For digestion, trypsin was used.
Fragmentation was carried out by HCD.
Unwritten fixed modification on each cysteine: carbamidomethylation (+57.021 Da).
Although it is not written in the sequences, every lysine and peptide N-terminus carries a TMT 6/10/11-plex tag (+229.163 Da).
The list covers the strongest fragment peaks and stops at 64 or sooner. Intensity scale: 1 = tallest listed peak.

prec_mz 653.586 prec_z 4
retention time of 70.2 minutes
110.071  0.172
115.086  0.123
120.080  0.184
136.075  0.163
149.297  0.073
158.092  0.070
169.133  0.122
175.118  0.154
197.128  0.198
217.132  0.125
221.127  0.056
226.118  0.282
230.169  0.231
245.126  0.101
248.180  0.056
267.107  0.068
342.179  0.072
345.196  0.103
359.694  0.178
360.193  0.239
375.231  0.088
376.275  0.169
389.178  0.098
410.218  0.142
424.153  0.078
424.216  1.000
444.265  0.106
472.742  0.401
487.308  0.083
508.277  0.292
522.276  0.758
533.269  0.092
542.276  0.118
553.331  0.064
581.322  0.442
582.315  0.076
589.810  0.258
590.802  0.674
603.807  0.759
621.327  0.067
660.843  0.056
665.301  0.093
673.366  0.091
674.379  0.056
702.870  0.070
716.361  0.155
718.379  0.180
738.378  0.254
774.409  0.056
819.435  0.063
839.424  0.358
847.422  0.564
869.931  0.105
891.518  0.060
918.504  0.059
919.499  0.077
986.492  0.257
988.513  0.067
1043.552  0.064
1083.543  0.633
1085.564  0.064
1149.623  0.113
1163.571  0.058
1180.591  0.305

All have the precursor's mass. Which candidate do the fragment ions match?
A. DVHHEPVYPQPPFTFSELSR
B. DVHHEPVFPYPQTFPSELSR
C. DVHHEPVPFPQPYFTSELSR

Final answer: A, DVHHEPVYPQPPFTFSELSR.

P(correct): 99%
Fragment ions: imm. H = 110.071, imm. F = 120.080, imm. Y = 136.075, y1-NH3+ = 158.092, internal PV-CO = 169.133, y1+ = 175.118, internal PV = 197.128, internal PQ = 226.118, whole tag = 230.169, y2-NH3+ = 245.126, internal HE = 267.107, internal PPF = 342.179, b1+ = 345.196, b4++ = 359.694, internal PVY = 360.193, y3+ = 375.231, internal YPQ = 389.178, b5++ = 424.216, b2+ = 444.265, b6++ = 472.742, b7++ = 522.276, y9-H2O++ = 533.269, y9++ = 542.276, a3+ = 553.331, b3+ = 581.322, y10++ = 590.802, b8++ = 603.807, b10++ = 716.361, b4+ = 718.379, y6+ = 738.378, y7+ = 839.424, b5+ = 847.422, y8+ = 986.492, b7+ = 1043.552, y9+ = 1083.543, y10-NH3+ = 1163.571, y10+ = 1180.591